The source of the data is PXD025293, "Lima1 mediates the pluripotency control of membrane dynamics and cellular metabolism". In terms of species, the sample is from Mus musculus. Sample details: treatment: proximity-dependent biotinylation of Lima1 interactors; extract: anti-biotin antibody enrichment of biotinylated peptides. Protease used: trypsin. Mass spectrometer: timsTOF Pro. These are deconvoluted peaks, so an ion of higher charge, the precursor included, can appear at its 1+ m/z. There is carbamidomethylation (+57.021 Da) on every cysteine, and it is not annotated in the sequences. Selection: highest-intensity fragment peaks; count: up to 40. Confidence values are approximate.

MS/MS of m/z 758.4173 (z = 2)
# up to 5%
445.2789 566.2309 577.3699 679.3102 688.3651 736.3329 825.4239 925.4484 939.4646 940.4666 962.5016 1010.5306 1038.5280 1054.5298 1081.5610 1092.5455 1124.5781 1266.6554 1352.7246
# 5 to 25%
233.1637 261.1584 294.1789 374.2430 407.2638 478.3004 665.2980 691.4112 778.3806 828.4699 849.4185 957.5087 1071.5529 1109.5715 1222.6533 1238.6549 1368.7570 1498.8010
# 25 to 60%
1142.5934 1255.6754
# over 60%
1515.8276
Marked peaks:
y2	294.1789
y3	407.2638
y4	478.3004
y5	577.3699
y6	691.4112
y7	828.4699
y8	957.5087
y9	1071.5529
y10	1142.5934
y11	1255.6754
y12	1368.7570
b2	261.1584
b3	374.2430
b4	445.2789
b6	688.3651
b7	825.4239
b8	939.4646
b9	1038.5280
b10	1109.5715
b11	1222.6533
y9-17	1054.5298
y10-18	1124.5781
y11-17	1238.6549
b10-17	1092.5455
a2	233.1637
precursor	1515.8276
b8 M+1	940.4666
Peptide: FILANEHNVALFK (confident)
Modified residues: none
Theoretical neutral mass: 1514.8245 Da
Mass error: -3.0 ppm
Matched intensity: 82%
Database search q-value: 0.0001
Source protein: Importin-5 (Ipo5, Q8BKC5)
Species: Mus musculus
Neutral mass: 1514.820 Da
Residues whose order the peaks leave open: F12-K13